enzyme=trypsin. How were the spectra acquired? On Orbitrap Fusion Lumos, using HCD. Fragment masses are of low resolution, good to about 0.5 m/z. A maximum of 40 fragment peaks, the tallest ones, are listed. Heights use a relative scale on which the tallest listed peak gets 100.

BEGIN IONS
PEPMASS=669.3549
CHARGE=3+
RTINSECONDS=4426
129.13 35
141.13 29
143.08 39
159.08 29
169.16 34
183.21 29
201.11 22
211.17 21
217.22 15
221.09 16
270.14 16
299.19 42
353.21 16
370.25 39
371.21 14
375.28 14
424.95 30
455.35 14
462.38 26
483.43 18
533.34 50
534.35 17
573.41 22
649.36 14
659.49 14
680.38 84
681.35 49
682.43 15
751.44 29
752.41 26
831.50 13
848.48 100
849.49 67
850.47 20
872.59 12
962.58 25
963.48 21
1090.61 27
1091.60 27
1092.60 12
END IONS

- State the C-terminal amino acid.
  R, arginine.

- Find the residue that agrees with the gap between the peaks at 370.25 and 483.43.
  Measured gap 113.18 versus residue mass 113.08: a match to leucine or isoleucine (L/I).

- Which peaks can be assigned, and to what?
  375.28 y3 +SLR, 462.38 y4 +S, 533.34 y5 +A, 680.38 y6 +F, 751.44 y7 +A, 848.48 y8 +P, 424.95 y8 2+, 962.58 y9 +N, 1090.61 y11 +GA, 299.19 b3 +GLQ, 370.25 b4 +A, 483.43 b5 +L, 270.14 y2-H2O, 831.50 y8-NH3, 353.21 b4-NH3, 143.08 a2, 455.35 a5, 371.21 b4 isotope, 534.35 y5 isotope, 681.35 y6 isotope, 849.49 y8 isotope

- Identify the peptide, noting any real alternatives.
  GLQALGQTFGANPAFASSLR
Reliability: confident

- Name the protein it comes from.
  Capping protein, Arp2/3 and myosin-I linker protein 3 (Carmil3, Q3UFQ8), residues 318 to 337.